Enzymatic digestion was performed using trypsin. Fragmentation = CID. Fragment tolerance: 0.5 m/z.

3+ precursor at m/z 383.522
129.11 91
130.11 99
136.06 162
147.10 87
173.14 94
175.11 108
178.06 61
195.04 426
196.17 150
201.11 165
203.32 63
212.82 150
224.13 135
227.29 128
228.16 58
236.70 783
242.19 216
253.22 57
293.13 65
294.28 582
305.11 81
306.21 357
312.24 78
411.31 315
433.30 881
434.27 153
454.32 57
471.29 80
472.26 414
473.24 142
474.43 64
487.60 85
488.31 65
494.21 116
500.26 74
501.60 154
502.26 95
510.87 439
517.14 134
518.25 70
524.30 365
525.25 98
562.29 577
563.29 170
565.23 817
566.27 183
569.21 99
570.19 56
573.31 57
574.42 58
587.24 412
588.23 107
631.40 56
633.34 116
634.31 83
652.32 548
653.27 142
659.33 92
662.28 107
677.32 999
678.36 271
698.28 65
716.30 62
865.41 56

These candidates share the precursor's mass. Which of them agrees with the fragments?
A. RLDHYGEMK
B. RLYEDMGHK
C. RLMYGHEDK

Which one? B, RLYEDMGHK.

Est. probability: 99%
Labelled peaks: 129.11 a1 or y1-H2O, 130.11 y1-NH3, 136.06 imm(Y), 147.10 y1, 236.70 y4++, 242.19 a2, 253.22 b2-NH3, 294.28 y5++, 433.30 b3 or b7++, 472.26 y4, 473.24 y4 M+1, 501.60 b8++, 562.29 b4, 563.29 b4 M+1, 569.21 y5-H2O, 587.24 y5, 588.23 y5 M+1, 659.33 b5-H2O, 677.32 b5, 678.36 b5 M+1, 698.28 y6-H2O, 716.30 y6, 865.41 b7